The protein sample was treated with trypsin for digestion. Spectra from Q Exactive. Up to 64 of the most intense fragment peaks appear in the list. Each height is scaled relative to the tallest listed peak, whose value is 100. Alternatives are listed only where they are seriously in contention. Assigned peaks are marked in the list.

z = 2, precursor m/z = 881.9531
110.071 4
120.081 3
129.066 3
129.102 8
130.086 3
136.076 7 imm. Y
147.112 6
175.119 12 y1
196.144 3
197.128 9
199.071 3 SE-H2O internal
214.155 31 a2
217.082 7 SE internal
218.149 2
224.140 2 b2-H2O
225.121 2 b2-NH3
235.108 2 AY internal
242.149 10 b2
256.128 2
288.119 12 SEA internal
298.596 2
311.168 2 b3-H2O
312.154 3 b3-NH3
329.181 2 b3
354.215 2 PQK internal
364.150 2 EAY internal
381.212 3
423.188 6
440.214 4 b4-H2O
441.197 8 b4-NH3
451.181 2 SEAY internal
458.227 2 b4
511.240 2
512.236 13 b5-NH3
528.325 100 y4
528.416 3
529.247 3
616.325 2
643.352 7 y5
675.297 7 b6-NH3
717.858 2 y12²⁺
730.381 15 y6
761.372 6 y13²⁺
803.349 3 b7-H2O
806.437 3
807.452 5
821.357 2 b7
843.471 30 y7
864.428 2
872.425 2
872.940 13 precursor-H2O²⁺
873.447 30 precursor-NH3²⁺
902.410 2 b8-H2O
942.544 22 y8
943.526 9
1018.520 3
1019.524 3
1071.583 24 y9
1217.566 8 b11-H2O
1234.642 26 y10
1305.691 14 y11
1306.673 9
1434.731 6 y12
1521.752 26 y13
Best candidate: QISEAYEVLSDPQKR [99%]
Calculated mass: 1761.8897 Da | Mass error: +1.1 ppm | Intensity explained: 83% | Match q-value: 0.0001